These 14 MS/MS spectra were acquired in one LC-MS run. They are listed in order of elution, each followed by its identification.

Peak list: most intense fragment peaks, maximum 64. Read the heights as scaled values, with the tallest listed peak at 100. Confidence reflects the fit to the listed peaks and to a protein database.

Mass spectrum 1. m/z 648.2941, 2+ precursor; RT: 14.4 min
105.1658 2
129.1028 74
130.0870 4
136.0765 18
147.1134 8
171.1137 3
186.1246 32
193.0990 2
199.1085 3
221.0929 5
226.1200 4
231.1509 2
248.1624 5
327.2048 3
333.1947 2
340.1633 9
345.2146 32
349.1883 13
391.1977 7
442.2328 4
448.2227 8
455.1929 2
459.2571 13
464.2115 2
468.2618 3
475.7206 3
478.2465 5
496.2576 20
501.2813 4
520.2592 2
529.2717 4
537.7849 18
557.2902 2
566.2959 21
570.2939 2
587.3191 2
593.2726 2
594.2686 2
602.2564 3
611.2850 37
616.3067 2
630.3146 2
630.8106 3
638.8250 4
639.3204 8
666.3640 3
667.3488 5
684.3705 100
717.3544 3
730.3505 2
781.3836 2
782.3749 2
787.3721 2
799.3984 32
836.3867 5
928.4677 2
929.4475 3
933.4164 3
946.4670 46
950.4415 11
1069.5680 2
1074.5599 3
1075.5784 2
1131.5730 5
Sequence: MTTNMTDPTQR
How sure: probable, 90%
Chemical formula: C50H86N16O20S2
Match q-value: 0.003
Precursor neutral mass: 1294.574 Da
Peak assignments:
y4+	501.2813
y5+	616.3067
y6+	717.3544
Probably mixed in: FGKYDPQNPTK/2 at m/z 647.83, with y1+ 147.1134, y2+ 248.1624, b3+ 333.1947, y3+ 345.2146, y4+ 459.2571, b4+ 496.2576, y5+ 587.3191, b5+ 611.2850, y6+ 684.3705, y7+ 799.3984, b8+ 950.4415

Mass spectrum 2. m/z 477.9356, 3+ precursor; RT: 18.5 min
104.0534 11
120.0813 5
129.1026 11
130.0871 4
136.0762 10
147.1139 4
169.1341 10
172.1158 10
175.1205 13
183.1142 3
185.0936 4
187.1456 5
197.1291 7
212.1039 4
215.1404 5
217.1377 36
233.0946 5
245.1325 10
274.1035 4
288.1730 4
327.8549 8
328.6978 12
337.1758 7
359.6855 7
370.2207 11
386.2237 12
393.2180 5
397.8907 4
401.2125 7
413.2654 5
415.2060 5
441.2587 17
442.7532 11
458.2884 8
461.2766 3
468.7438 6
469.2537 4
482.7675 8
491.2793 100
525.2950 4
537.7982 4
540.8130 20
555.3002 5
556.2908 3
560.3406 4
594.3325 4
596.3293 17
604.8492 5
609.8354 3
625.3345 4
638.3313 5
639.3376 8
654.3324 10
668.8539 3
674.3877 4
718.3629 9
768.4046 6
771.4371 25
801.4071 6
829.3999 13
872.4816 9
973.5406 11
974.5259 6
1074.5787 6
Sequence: MILTTTPNVEGKK
How sure: secure, 99%
Chemical formula: C62H110N16O20S
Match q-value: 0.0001
Precursor neutral mass: 1430.785 Da
Peak assignments:
imm M	104.0534
y1-H2O+	129.1026
y1-NH3+	130.0871
y1+	147.1139
a2+	217.1377
b2+	245.1325
y7++	386.2237
b4-H2O+	441.2587
y4+	461.2766
y10++	537.7982
y5+	560.3406
y11++	594.3325
internal PNVEGK	625.3345
y6+	674.3877
y7+	771.4371
y8+	872.4816
y9+	973.5406
y10+	1074.5787

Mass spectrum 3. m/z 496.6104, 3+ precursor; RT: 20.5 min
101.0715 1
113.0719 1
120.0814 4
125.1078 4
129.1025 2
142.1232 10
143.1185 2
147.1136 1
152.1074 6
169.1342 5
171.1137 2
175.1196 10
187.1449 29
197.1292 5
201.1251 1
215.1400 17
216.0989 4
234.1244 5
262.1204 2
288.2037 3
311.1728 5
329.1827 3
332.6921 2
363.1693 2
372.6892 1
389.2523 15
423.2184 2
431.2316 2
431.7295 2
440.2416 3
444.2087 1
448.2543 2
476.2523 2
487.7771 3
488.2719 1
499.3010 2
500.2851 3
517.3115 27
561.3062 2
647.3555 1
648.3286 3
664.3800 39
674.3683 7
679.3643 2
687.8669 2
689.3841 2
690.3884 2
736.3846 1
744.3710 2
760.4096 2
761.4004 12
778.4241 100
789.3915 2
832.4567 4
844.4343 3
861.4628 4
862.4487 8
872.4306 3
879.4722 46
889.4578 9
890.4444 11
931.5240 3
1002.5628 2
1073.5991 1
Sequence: ISDVAAVAITDREK
How sure: probable, 90%
Chemical formula: C63H110N18O23
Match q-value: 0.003
Precursor neutral mass: 1486.809 Da
Peak assignments:
y1-H2O+	129.1025
y1+	147.1136
b2+	201.1251
y5+	648.3286
y13++	687.8669
y7+	832.4567
y8+	931.5240
y9+	1002.5628
y10+	1073.5991

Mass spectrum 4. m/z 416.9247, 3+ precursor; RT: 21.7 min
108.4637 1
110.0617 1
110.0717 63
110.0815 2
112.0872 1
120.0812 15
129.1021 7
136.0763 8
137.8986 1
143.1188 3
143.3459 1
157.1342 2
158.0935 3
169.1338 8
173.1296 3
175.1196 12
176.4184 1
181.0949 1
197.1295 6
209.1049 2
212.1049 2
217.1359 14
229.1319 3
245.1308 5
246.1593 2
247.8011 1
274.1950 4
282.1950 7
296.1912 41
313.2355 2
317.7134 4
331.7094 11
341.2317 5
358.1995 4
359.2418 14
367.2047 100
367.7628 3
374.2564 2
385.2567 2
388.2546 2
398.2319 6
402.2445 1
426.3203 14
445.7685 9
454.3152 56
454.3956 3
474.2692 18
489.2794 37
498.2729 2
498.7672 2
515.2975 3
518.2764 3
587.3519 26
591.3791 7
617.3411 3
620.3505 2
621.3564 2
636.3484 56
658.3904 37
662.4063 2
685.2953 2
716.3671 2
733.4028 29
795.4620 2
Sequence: RALLHALDLAR
How sure: secure, 99%
Chemical formula: C55H97N19O14
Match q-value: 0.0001
Precursor neutral mass: 1247.752 Da
Peak assignments:
imm H	110.0717
imm R-NH3	112.0872
y1-NH3+	158.0935
y1+	175.1196
internal HA	209.1049
y2-NH3+	229.1319
y2+	246.1593
b5++	296.1912
a3+	313.2355
b6++	331.7094
b3+	341.2317
y3+	359.2418
b7++	388.2546
y7++	398.2319
a4+	426.3203
b8++	445.7685
b4+	454.3152
y4+	474.2692
y5+	587.3519
b5+	591.3791
y6+	658.3904
b6+	662.4063
y7+	795.4620

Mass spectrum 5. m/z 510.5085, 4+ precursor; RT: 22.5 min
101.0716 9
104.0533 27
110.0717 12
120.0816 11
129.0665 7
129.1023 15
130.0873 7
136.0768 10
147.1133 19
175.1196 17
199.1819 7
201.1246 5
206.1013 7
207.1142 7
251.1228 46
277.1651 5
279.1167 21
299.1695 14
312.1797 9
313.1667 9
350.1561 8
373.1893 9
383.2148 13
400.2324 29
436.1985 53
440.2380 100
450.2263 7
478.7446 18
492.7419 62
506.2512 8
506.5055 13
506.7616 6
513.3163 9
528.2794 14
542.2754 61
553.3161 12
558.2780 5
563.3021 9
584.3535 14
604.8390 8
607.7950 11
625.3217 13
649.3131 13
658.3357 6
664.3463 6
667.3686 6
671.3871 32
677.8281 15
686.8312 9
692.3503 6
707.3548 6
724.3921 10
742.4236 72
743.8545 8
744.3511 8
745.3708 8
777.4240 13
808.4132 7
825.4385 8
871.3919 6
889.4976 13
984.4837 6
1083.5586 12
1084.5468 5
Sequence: ARYPHMDIVMTGNIGAHR
How sure: secure, 99%
Chemical formula: C87H139N29O24S2
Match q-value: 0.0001
Precursor neutral mass: 2038.005 Da
Peak assignments:
internal GA-CO	101.0716
imm M	104.0533
imm H	110.0717
internal GA	129.0665
imm Y	136.0768
y1+	175.1196
y5++	277.1651
y2+	312.1797
b5++	313.1667
y3+	383.2148
b7++	436.1985
y4+	440.2380
y9++	478.7446
b8++	492.7419
p-NH3++++	506.2512
p-NH3++++ M+1	506.5055
y10++	528.2794
b9++	542.2754
y5+	553.3161
b10++	607.7950
b5+	625.3217
b11-H2O++	649.3131
y6+	667.3686
b12-H2O++	677.8281
b12++	686.8312
y7-NH3+	707.3548
y7+	724.3921
b13++	743.8545
b13++ M+1	744.3511
y8-NH3+	808.4132
y8+	825.4385
b7+	871.3919
b8+	984.4837
b9+	1083.5586

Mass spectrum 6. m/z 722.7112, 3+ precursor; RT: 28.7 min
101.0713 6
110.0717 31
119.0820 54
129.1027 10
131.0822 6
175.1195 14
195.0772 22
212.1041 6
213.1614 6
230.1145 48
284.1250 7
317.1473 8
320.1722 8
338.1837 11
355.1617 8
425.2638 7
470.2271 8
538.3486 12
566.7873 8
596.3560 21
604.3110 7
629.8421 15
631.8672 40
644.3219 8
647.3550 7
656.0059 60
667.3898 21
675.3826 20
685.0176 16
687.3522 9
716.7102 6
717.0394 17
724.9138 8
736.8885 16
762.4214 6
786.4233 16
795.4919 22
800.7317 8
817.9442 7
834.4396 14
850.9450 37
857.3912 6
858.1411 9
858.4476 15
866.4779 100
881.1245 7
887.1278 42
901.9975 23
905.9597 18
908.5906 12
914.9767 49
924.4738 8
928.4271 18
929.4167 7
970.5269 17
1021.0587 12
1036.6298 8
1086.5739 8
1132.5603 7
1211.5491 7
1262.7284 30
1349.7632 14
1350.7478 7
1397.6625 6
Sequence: LSHQEVVDVMAENVGNLRR
How sure: probable, 90%
Chemical formula: C90H152N30O30S
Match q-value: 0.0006
Precursor neutral mass: 2165.112 Da
Peak assignments:
imm Q	101.0713
imm H	110.0717
y1+	175.1195
b3-H2O+	320.1722
b3+	338.1837
y11++	629.8421
y17+++	656.0059
y18+++	685.0176
y12++	687.3522
p-H2O+++	716.7102
p-NH3+++	717.0394
y13++	736.8885
y14++	786.4233
y15++	850.9450
y16++	914.9767

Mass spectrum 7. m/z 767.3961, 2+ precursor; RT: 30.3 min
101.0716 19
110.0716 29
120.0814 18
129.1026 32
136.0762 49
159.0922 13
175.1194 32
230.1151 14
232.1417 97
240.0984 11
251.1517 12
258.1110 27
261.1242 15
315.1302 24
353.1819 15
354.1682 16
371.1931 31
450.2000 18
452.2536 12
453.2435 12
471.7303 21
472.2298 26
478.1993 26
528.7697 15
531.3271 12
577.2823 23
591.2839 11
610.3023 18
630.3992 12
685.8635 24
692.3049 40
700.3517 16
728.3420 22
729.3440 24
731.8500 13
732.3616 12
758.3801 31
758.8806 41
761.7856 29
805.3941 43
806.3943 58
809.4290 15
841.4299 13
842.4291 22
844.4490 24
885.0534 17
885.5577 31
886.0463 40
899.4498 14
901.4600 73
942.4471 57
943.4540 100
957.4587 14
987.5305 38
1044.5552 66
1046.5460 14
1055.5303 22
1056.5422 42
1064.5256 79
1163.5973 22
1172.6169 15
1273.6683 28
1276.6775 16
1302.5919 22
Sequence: QELVYGPMQIEAR
How sure: secure, 99%
Chemical formula: C67H108N18O21S
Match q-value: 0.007
Precursor neutral mass: 1532.778 Da
Peak assignments:
a1+	101.0716
imm Y	136.0762
y1+	175.1194
a2+	230.1151
b2-H2O+	240.0984
b2+	258.1110
b3-H2O+	353.1819
b3-NH3+	354.1682
b3+	371.1931
b4-H2O+	452.2536
b4-NH3+	453.2435
p-H2O++	758.3801
p-NH3++	758.8806
y7+	844.4490
y8+	901.4600
y9+	1064.5256
y10+	1163.5973
y11+	1276.6775

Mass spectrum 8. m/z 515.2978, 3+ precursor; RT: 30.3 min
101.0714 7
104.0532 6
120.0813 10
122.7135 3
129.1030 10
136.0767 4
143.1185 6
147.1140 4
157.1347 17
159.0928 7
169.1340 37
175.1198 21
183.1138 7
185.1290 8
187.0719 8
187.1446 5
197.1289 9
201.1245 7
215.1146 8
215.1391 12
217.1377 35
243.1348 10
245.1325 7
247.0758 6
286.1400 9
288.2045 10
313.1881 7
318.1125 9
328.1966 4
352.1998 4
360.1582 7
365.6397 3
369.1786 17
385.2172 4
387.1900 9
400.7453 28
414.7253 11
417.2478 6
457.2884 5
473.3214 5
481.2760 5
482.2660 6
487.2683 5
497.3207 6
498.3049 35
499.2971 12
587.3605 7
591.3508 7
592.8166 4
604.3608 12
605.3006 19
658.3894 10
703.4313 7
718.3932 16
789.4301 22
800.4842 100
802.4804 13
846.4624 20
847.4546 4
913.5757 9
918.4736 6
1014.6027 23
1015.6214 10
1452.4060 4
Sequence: IMDAVTIPVMAKVR
How sure: secure, 99%
Chemical formula: C68H122N18O18S2
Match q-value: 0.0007
Precursor neutral mass: 1542.872 Da
Peak assignments:
imm M	104.0532
y1+	175.1198
a2+	217.1377
b2+	245.1325
internal DAV	286.1400
internal MDA	318.1125
b3+	360.1582
internal DAVT	387.1900
y7++	400.7453
y8++	457.2884
y4+	473.3214
y9-NH3++	499.2971
y5+	604.3608
y6+	703.4313
y7+	800.4842
y8+	913.5757

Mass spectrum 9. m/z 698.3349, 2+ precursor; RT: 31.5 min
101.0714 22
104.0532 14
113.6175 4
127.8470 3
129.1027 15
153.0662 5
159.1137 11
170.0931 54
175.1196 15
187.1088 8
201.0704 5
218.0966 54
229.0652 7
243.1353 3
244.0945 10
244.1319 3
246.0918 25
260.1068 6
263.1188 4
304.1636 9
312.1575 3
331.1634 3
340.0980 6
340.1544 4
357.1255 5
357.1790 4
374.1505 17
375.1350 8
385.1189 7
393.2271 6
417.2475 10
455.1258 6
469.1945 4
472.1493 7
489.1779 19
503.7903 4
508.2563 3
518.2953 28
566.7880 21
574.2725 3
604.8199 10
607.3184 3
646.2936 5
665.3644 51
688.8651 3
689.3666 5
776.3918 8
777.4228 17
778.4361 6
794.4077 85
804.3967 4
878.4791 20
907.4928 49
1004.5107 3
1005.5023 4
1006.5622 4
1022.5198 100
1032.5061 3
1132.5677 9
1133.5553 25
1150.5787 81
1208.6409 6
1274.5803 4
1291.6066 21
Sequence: NMQDIEFTIER
How sure: secure, 99%
Chemical formula: C59H94N16O21S
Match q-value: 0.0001
Precursor neutral mass: 1394.655 Da
Peak assignments:
imm Q	101.0714
imm M	104.0532
y1+	175.1196
a2+	218.0966
b2-NH3+	229.0652
internal IE	243.1353
internal QD	244.0945
b2+	246.0918
internal MQ	260.1068
y2+	304.1636
b3-NH3+	357.1255
internal QDI	357.1790
b3+	374.1505
internal MQD	375.1350
y3+	417.2475
b4-NH3+	472.1493
b4+	489.1779
y4+	518.2953
y9-H2O++	566.7880
y5+	665.3644
y6-H2O+	776.3918
y6+	794.4077
y7+	907.4928
y8-H2O+	1004.5107
y8-NH3+	1005.5023
y8+	1022.5198
y9-H2O+	1132.5677
y9-NH3+	1133.5553
y9+	1150.5787

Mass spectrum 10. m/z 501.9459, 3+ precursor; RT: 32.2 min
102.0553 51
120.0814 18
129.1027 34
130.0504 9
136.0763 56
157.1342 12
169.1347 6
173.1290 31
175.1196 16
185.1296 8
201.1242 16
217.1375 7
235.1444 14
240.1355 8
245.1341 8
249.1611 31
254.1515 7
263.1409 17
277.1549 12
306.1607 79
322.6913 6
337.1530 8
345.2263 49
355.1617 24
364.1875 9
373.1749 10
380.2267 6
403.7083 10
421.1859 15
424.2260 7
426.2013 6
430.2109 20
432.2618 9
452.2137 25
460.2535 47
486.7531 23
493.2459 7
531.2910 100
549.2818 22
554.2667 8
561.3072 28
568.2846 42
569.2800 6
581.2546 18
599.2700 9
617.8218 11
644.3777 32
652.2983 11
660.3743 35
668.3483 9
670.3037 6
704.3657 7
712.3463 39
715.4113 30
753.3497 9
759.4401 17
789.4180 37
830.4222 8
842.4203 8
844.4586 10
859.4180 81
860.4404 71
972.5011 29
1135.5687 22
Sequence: KFGVEVEALADGLR
How sure: secure, 99%
Chemical formula: C67H110N18O21
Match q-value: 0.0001
Precursor neutral mass: 1502.816 Da
Peak assignments:
imm E	102.0553
imm F	120.0814
y1+	175.1196
y6++	322.6913
y3+	345.2263
b4+	432.2618
y4+	460.2535
y5+	531.2910
b5+	561.3072
y6+	644.3777
b6+	660.3743
y7+	715.4113
b7+	789.4180
y8+	844.4586
Probably mixed in: EKDPEATVYIFYKDMR/4 at m/z 502.00, with y2+ 306.1607, b3+ 373.1749, y3+ 421.1859, y4+ 549.2818, b5+ 599.2700, b6+ 670.3037, y5+ 712.3463, y6+ 859.4180, y7+ 972.5011, y8+ 1135.5687

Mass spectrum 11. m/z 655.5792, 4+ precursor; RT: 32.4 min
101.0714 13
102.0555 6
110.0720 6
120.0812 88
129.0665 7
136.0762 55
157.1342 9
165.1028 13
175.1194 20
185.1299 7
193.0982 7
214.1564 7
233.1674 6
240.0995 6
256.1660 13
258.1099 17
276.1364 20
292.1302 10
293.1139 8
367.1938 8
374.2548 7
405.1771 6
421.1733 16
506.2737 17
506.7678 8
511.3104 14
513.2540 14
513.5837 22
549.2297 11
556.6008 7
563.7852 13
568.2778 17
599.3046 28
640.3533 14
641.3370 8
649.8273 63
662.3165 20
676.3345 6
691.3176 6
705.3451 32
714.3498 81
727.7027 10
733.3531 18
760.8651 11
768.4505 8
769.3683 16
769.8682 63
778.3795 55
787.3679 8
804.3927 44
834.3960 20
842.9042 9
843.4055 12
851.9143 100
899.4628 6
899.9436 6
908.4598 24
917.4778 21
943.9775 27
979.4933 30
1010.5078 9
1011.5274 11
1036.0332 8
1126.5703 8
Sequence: AGYEQIAAIFQETADNEKEHAKR
How sure: secure, 99%
Chemical formula: C113H175N33O39
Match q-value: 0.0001
Precursor neutral mass: 2618.288 Da
Peak assignments:
a2+	101.0714
imm E	102.0555
imm H	110.0720
imm F	120.0812
b2+	129.0665
imm Y	136.0762
internal IA-CO	157.1342
y1+	175.1194
internal IA	185.1299
internal EQ-H2O	240.0995
internal IAA	256.1660
internal EQ	258.1099
internal FQ	276.1364
b3+	292.1302
internal YE	293.1139
y3+	374.2548
internal FQE	405.1771
b4+	421.1733
y8++	506.2737
y4+	511.3104
b5+	549.2297
y9++	563.7852
y14+++	568.2778
y10++	599.3046
y5+	640.3533
y11++	649.8273
b6+	662.3165
y12-H2O++	705.3451
y12++	714.3498
b7+	733.3531
y6+	768.4505
y13-H2O++	769.3683
y13-NH3++	769.8682
y13++	778.3795
b8-NH3+	787.3679
b8+	804.3927
y14-H2O++	842.9042
y14-NH3++	843.4055
y14++	851.9143
b9-H2O+	899.4628
y15-NH3++	899.9436
y15++	908.4598
b9+	917.4778
y16++	943.9775
y17++	979.4933
y8+	1011.5274
y18++	1036.0332
y9+	1126.5703

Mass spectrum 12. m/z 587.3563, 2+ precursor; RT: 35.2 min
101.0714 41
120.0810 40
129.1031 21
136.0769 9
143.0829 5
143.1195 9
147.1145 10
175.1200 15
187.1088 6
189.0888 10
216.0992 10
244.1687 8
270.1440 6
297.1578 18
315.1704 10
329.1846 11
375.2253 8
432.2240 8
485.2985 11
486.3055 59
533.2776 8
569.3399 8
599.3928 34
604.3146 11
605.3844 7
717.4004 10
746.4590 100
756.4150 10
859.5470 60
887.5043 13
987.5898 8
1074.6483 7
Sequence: VSQLFLPTLR
How sure: secure, 99%
Chemical formula: C55H92N14O14
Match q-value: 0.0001
Precursor neutral mass: 1172.698 Da
Peak assignments:
imm Q	101.0714
imm F	120.0810
y1+	175.1200
b2+	187.1088
internal SQ	216.0992
b3-H2O+	297.1578
b3+	315.1704
internal SQL	329.1846
y8-H2O++	485.2985
y4+	486.3055
y5+	599.3928
y6+	746.4590
y7+	859.5470
y9+	1074.6483

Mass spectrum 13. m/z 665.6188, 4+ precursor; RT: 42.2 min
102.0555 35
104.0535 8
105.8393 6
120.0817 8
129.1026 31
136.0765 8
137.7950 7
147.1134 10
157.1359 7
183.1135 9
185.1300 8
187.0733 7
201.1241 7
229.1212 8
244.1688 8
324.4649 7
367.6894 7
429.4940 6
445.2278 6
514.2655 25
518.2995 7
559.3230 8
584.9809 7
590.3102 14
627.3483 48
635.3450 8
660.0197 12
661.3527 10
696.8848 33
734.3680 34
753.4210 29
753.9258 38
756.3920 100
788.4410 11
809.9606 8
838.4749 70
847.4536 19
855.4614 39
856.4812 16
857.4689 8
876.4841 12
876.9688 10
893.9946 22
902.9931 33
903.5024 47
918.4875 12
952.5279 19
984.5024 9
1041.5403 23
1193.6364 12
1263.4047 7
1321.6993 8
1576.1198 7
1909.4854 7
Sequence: RLDELEVEGLLAKFQALSEENKK
How sure: secure, 99%
Chemical formula: C117H195N31O39
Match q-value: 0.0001
Precursor neutral mass: 2658.446 Da
Peak assignments:
imm E	102.0555
imm F	120.0817
y1-H2O+	129.1026
y1+	147.1134
internal LA-CO	157.1359
internal LS-H2O	183.1135
internal LA	185.1300
internal EG	187.0733
internal LS	201.1241
internal LD	229.1212
y6++	367.6894
b4+	514.2655
y4+	518.2995
y15+++	559.3230
b5+	627.3483
y17+++	635.3450
y11++	661.3527
y12++	696.8848
y6+	734.3680
y13++	753.4210
y13++ M+1	753.9258
b6+	756.3920
y14++	809.9606
y15++	838.4749
y7+	847.4536
b7+	855.4614
y16-H2O++	893.9946
y16++	902.9931
y16++ M+1	903.5024
y8+	918.4875
y17++	952.5279
b8+	984.5024
b9+	1041.5403
y10+	1193.6364
y11+	1321.6993

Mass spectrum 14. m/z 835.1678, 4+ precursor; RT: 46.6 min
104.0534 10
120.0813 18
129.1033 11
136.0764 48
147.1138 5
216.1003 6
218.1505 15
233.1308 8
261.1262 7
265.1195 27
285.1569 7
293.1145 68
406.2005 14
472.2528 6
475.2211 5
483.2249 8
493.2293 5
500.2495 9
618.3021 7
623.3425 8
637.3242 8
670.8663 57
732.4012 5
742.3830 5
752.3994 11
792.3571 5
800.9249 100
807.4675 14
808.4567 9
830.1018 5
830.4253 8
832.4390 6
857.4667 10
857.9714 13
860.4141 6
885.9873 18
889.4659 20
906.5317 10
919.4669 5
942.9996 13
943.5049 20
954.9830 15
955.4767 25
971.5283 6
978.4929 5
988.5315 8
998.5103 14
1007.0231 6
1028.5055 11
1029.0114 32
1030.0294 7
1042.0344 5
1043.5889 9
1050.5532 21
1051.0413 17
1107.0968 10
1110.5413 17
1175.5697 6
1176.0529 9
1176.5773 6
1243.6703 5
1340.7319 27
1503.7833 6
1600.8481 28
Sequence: GFKEILEGKHDDLPEEAFYMVGTIDDAVAK
How sure: probable, 90%
Chemical formula: C150H229N35O49S
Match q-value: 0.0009
Precursor neutral mass: 3336.642 Da
Peak assignments:
imm M	104.0534
imm F	120.0813
y1-H2O+	129.1033
imm Y	136.0764
y1+	147.1138
y2+	218.1505
y6+	618.3021
y8+	832.4390
y9+	889.4659
b16++	919.4669
b17++	954.9830
b17++ M+1	955.4767
y10+	988.5315
b18++	1028.5055
b20++	1175.5697
Probably mixed in: YELSQNGLPYPAEHVLAYLEAK/3 at m/z 835.76, with b2+ 293.1145, b3+ 406.2005, b4+ 493.2293, y5+ 623.3425, b7+ 792.3571, y7+ 807.4675, y8+ 906.5317, y9+ 1043.5889, y11+ 1243.6703, y12+ 1340.7319, y13+ 1503.7833, y14+ 1600.8481

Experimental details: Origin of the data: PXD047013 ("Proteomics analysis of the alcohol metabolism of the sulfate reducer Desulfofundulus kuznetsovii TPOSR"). Origin (species): Desulfofundulus sp. TPOSR. The sample: strain: TPOSR (DSM 110707); genome: GCF_011393055.1; material: cells; treatment: lactate (20 mM) as electron donor; time: mid-exponential phase. Digestion of the proteins employed trypsin. The fragmentation method was HCD, and the measurements were made on Orbitrap Exploris 480.